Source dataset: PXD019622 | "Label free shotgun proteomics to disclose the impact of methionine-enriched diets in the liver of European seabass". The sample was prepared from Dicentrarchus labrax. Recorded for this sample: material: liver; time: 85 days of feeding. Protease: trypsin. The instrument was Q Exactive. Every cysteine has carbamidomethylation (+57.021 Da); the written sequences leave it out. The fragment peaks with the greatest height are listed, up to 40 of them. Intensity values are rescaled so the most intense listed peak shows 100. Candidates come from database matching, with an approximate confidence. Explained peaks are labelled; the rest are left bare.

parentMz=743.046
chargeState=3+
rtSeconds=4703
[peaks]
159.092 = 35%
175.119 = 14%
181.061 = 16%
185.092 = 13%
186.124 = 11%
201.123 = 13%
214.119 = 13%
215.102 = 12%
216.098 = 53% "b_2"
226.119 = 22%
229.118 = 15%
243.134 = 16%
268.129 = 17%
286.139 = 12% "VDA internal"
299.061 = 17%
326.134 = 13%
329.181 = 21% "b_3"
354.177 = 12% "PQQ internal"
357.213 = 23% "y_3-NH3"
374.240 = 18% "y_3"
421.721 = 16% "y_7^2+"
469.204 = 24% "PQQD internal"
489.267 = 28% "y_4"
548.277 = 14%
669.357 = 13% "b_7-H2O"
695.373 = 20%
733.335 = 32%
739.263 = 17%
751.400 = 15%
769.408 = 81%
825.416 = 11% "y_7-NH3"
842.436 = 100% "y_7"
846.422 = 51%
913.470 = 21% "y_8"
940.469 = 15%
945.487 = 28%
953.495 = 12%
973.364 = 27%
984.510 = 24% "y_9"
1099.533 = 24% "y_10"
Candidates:
1) SQLTGTVNVEVDAAPQQDLNK | fairly confident, 90%
Mods: none
Elemental formula: C93H155N27O36
Intensity explained: 42%
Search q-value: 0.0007
Taxon: Dicentrarchus labrax
Stretches of unproven order: S1-Q2, T4-V11, P15-Q17, L19-K21